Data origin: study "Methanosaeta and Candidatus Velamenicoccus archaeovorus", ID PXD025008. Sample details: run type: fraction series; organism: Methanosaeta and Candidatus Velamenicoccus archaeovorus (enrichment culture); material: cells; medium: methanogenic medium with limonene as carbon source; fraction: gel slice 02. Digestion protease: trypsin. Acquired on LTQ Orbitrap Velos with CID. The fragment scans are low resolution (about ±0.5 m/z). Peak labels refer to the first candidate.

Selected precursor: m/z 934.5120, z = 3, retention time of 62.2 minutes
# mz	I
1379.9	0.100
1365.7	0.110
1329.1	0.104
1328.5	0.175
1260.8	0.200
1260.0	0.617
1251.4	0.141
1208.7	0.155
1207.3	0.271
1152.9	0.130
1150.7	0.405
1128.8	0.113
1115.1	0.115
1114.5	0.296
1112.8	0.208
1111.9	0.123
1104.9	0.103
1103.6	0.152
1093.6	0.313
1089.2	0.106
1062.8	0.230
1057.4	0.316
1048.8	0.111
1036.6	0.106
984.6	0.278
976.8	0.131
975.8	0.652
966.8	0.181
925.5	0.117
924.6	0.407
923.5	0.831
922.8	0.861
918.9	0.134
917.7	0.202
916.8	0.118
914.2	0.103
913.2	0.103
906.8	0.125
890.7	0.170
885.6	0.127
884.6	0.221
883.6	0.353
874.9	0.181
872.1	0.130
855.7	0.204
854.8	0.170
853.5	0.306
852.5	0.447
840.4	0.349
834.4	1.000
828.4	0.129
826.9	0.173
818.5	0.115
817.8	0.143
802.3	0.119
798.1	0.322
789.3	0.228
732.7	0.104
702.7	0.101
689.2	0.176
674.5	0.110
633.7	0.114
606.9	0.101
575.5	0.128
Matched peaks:
575.5 y(5)
852.5 y(7)
923.5 y(8)
1036.6 y(9)
1093.6 y(10)
1150.7 y(11)
1365.7 y(14)
984.6 y(20)²⁺
1062.8 y(21)²⁺
1260.0 y(25)²⁺
840.4 y(25)³⁺
1379.9 b(13)
798.1 b(16)²⁺
883.6 b(19)²⁺
975.8 b(21)²⁺
1057.4 b(22)²⁺
1114.5 b(23)²⁺
1207.3 b(25)²⁺
1328.5 b(27)²⁺
853.5 y(7) iso1
924.6 y(8) iso1
Interpretation: IGLPVVVRPAYTLGGTGGGIAYNGEELK
Probability correct: 99%
Theoretical neutral mass: 2800.5123 Da
Mass error: +0.7 ppm
Intensity explained: 48%
Residues the ladder does not order: I1-L3, P4-V7, P9-L13, G15-T16, G24-E25, E26-L27